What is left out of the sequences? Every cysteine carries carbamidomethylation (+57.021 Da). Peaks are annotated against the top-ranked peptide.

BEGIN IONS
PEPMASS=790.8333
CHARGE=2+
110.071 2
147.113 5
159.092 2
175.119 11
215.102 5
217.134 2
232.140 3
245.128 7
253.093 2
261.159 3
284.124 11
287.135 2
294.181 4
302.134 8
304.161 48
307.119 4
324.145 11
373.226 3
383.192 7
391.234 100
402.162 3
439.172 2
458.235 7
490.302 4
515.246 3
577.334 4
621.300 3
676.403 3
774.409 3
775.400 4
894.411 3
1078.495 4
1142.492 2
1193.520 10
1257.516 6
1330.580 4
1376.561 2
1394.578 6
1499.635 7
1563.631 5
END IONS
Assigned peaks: [(175.12, "y1"), (324.15, "b2"), (1193.52, "y10-CH4SO"), (458.24, "y4"), (1394.58, "y11"), (1257.52, "y10"), (1078.50, "y9-CH4SO"), (1330.58, "y11-CH4SO"), (894.41, "y7"), (232.14, "y2"), (621.30, "y5"), (159.09, "imm W"), (1142.49, "y9"), (439.17, "b3"), (1376.56, "y11-H2O"), (110.07, "imm H")]
Best match: WHDTM(ox)SWYPEGR
Estimated confidence: 0.99
Molecular formula: C71H93N19O21S; Calculated monoisotopic mass: 1579.6514 Da; Precursor mass error: +0.4 ppm; Share of listed intensity explained: 24%; Bonds covered: 8 of 11; Organism: Nitrososphaera viennensis; Neutral mass: 1579.652 Da

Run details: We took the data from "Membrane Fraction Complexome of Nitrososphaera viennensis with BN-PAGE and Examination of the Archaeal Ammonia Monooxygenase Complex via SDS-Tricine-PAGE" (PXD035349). Origin (species): Nitrososphaera viennensis EN76. Experimental condition: strain: EN76; material: membrane fraction; medium: freshwater medium with ammonium chloride and pyruvate; setting: continuous bioreactor culture; extract: n-dodecyl-beta-D-maltoside solubilised membrane proteins, gel bands. Enzyme used for proteolysis: trypsin. The mass spectrometer used for acquisition was Q Exactive HF. Fragment m/z values are singly charged equivalents where a charge could be assigned, and as recorded otherwise.